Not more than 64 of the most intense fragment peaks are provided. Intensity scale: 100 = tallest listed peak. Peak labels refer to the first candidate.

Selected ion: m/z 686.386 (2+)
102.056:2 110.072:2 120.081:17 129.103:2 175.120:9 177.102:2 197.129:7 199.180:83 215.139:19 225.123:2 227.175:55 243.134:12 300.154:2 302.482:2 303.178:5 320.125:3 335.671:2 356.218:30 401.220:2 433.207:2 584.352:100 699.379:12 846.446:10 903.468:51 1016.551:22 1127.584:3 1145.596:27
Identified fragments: 175.12 (y1), 303.18 (y3), 584.35 (y6), 699.38 (y7), 846.45 (y8), 903.47 (y9), 1016.55 (y10), 1145.60 (y11), 227.18 (b2), 356.22 (b3), 1127.58 (y11-H2O), 199.18 (a2), 215.14 (internal IE-CO), 225.12 (internal IE-H2O), 243.13 (internal IE), 300.15 (internal EIG), 320.13 (internal GFD), 433.21 (internal IGFD), 102.06 (immonium E), 120.08 (immonium F)
Assignment: LIEIGFDPALGAR (very likely)
Modified residues: none
Elemental formula: C63H102N16O18
Monoisotopic mass: 1370.7558 Da
Bond coverage: 8 of 12
Observed mass: 1370.757 Da
Order taken from the database: P8-L10, G11-A12

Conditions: Sample from Microbacterium sp. The sample: strain: HG3. Protease: trypsin. Instrument = Q Exactive HF.